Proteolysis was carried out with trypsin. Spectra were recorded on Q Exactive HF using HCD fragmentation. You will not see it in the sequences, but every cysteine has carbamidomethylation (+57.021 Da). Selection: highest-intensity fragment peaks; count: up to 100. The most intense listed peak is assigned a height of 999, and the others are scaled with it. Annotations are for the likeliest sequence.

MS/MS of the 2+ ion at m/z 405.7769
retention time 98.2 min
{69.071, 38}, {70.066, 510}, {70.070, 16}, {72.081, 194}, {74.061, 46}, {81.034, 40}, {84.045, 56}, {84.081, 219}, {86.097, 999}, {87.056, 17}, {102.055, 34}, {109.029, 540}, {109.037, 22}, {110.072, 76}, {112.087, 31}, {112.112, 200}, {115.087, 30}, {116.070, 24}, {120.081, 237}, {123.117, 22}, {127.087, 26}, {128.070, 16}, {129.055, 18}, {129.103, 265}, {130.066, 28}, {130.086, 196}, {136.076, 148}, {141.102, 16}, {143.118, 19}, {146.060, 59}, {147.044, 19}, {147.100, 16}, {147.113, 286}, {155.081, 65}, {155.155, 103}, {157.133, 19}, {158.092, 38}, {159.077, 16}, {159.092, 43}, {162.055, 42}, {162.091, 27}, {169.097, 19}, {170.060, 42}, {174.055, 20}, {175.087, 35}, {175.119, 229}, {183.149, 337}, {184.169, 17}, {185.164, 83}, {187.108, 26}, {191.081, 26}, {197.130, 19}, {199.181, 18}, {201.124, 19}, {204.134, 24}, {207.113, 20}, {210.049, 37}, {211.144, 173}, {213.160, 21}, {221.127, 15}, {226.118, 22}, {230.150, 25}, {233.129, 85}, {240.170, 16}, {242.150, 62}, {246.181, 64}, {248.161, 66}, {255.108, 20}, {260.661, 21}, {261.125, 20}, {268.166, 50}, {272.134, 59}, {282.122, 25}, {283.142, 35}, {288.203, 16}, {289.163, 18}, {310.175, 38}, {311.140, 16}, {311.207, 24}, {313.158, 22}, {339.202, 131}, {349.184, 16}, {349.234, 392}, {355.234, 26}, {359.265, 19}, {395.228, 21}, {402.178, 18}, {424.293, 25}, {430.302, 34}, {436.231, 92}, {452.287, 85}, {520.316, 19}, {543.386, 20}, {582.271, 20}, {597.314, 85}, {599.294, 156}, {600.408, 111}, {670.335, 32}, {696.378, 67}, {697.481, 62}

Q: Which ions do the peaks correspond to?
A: 147.113 y1 +K, 246.181 y2 +V, 359.265 y3 +I, 430.302 y4 +A, 543.386 y5 +I, 600.408 y6 +G, 349.234 y7(2+) +P, 211.144 b2 +LP, 268.166 b3 +G, 452.287 b5 +IA, 129.103 y1-H2O, 130.086 y1-NH3, 183.149 a2, 240.170 a3, 424.293 a5, 127.087 PG-CO internal, 155.081 PG internal, 185.164 IV-CO internal, 213.160 IV internal, 242.150 GIA internal, 339.202 PGIA internal, 355.234 GIAI internal, 70.066 imm. P, 72.081 imm. V, 84.081 imm. K-NH3, 86.097 imm. L/I

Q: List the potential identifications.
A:
#1 LPGIAIVK (99%)

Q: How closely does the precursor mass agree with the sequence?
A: Expected m/z 405.7760; deviation +2.2 ppm.

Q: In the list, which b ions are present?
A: b2, b3 and b5.

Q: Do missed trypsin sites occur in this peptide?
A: It has none.